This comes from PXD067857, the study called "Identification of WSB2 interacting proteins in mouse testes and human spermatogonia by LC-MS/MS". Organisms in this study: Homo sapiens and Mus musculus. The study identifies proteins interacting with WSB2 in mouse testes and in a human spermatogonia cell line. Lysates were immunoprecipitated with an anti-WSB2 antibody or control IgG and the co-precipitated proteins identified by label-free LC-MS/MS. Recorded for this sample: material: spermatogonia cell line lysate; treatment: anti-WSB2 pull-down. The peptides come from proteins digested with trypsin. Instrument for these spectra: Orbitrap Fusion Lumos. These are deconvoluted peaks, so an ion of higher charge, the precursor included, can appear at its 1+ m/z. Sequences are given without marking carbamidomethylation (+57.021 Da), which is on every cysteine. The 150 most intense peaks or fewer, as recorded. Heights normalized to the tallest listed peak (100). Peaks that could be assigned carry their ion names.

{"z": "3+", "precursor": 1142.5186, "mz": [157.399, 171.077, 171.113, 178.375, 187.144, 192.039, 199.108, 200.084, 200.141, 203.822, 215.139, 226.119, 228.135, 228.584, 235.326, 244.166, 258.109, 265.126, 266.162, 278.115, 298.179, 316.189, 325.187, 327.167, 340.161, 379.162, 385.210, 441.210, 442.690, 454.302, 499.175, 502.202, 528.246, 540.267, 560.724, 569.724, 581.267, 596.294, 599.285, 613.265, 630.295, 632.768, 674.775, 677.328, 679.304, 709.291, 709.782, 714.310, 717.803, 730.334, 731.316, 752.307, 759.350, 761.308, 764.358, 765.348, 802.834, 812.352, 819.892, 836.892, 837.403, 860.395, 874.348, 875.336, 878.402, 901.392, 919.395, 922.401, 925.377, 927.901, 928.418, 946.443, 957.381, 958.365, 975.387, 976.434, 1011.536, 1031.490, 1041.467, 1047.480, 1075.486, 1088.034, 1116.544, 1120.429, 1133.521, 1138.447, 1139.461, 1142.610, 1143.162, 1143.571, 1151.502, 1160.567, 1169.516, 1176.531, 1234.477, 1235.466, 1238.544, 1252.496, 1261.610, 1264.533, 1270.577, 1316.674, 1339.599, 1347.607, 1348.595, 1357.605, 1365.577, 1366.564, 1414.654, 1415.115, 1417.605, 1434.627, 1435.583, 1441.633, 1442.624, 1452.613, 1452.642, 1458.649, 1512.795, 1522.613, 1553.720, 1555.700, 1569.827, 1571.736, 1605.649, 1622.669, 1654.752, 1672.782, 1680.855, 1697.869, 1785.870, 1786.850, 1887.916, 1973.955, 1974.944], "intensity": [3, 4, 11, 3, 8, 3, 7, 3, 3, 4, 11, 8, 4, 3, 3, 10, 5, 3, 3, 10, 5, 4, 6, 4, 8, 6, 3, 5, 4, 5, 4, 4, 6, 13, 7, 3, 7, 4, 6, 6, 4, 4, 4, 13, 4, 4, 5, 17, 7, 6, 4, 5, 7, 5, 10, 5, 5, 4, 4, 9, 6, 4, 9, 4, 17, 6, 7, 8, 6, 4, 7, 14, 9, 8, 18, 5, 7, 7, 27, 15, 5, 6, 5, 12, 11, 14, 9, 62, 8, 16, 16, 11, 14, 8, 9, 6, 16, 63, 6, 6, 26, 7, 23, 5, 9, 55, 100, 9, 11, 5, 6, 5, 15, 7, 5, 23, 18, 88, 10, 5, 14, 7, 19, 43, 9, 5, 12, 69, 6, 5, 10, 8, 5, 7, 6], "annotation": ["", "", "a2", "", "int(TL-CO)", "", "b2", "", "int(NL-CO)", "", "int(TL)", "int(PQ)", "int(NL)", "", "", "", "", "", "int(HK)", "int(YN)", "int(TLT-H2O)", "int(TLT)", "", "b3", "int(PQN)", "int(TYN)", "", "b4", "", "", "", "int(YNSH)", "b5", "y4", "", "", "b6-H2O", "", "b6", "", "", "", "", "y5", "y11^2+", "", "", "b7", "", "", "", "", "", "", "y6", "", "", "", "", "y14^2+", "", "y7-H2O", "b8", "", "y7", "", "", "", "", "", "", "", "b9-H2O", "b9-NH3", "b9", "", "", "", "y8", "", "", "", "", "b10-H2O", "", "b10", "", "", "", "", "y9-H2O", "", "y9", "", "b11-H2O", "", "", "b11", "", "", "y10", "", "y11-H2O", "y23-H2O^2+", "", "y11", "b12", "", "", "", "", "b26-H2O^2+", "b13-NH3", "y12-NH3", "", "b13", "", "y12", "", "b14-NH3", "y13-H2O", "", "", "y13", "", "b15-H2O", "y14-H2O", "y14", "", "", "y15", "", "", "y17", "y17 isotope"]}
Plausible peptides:
* TPQNSADCTYNLSSTLTLTSTQYNSHKEYT (95%)
Modifications: only the fixed ones
Chemical formula: C144H221N39O56S
Theoretical neutral mass: 3424.5365 Da
Precursor mass error: -0.7 ppm
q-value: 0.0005
Neutral mass: 3424.534 Da
Order taken from the database: T1-P2, S14-T15, K27-T30